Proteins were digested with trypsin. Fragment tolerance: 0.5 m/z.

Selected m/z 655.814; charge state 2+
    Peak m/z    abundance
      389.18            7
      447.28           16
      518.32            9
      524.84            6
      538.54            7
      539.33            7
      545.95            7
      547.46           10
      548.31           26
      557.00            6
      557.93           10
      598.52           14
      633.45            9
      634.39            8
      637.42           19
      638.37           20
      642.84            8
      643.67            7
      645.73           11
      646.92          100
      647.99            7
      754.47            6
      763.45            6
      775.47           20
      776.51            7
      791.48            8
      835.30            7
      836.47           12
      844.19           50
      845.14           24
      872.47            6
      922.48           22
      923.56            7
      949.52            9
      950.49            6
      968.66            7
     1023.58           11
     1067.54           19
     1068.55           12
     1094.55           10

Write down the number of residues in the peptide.
Peptide length = 13 residues.

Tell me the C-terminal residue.
Lysine, symbol K.

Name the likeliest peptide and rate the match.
{"TDATFNITGGADK": "99%"}

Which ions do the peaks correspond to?
b4 389.18; y5 447.28; b5-18 518.32; y6 548.31; precursor-18^2 646.92; b7 763.45; y8 775.47; y8 isotope 776.51; a8 836.47; y9 922.48; y9 isotope 923.56; y10 1023.58; y11 1094.55

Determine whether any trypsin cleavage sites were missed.
None were missed.

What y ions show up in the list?
y5, y6, y8, y9, y10 and y11.

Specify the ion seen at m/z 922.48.
m/z 922.48 is y9: the last 9 residues (FNITGGADK), charge 1+.

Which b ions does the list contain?
b4 and b7.